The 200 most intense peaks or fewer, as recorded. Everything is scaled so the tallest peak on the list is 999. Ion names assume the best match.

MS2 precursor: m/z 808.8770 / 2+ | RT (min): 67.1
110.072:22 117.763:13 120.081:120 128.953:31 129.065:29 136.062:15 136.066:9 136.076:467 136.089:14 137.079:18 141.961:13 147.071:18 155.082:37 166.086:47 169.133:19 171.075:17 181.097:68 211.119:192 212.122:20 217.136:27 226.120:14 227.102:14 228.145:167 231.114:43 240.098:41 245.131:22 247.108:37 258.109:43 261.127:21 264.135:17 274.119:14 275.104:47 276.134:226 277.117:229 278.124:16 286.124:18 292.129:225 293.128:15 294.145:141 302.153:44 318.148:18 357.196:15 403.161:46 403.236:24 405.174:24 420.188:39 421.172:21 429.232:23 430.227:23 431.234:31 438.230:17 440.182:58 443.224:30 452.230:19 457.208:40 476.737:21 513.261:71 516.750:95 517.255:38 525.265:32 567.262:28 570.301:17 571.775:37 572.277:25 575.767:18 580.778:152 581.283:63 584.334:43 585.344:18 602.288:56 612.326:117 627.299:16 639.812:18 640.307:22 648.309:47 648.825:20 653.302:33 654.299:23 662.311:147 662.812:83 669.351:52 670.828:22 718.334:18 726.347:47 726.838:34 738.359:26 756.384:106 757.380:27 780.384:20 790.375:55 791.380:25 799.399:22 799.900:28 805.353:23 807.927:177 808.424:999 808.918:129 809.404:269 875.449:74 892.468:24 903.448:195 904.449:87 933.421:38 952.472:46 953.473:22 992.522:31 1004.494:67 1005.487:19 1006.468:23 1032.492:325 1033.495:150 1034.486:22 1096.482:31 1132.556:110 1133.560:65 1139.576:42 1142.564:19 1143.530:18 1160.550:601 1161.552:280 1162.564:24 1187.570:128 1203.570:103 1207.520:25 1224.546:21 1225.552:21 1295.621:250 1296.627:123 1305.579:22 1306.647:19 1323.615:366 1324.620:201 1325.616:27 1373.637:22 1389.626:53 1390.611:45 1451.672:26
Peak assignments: 166.09 = y1, 294.15 = y2, 457.21 = y3, 1389.63 = y12, 228.15 = b2, 513.26 = b5, 612.33 = b6, 669.35 = b7, 756.38 = b8, 903.45 = b9, 452.23 = b9²⁺, 1032.49 = b10, 516.75 = b10²⁺, 1160.55 = b11, 580.78 = b11²⁺, 1323.62 = b12, 662.31 = b12²⁺, 1451.67 = b13, 726.35 = b13²⁺, 276.13 = y2-H2O, 277.12 = y2-NH3, 440.18 = y3-NH3, 211.12 = b2-NH3, 443.22 = b9-H2O²⁺, 1143.53 = b11-NH3, 571.78 = b11-H2O²⁺, 653.30 = b12-H2O²⁺, 584.33 = a6, 875.45 = a9, 1004.49 = a10, 1132.56 = a11, 1295.62 = a12, 155.08 = internal PG, 231.11 = internal MV, 240.10 = internal EQ-H2O, 258.11 = internal EQ, 264.14 = internal QY-CO, 286.12 = internal PGM, 292.13 = internal QY, 403.16 = internal EQY-H2O, 405.17 = internal FEQ, 420.19 = internal QYQ, 421.17 = internal EQY, 120.08 = imm(F), 136.08 = imm(Y), 137.08 = imm(Y)+i, 212.12 = b2-NH3+i, 278.12 = y2-NH3+i, 517.26 = b10²⁺+i, 572.28 = b11-H2O²⁺+i, 581.28 = b11²⁺+i, 662.81 = b12²⁺+i, 757.38 = b8+i, 904.45 = b9+i, 1033.50 = b10+i, 1133.56 = a11+i, 1161.55 = b11+i, 1162.56 = b11+2i, 1296.63 = a12+i, 1324.62 = b12+i, 1325.62 = b12+2i
Sequence: ARPGMVGSFEQYQF
Conf.: 0.99
Could also be: none in contention
Calculated mass: 1615.7453 Da | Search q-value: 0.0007 | Cleavage: one end was not made by the enzyme | Stretches of unproven order: A1-R2, P3-M5

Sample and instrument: This one is from Rattus norvegicus. Sample conditions: material: decellularized polycaprolactone fiber reinforced biotube. The digestion used trypsin. Instrument used: Orbitrap Fusion. Fragmentation used: HCD.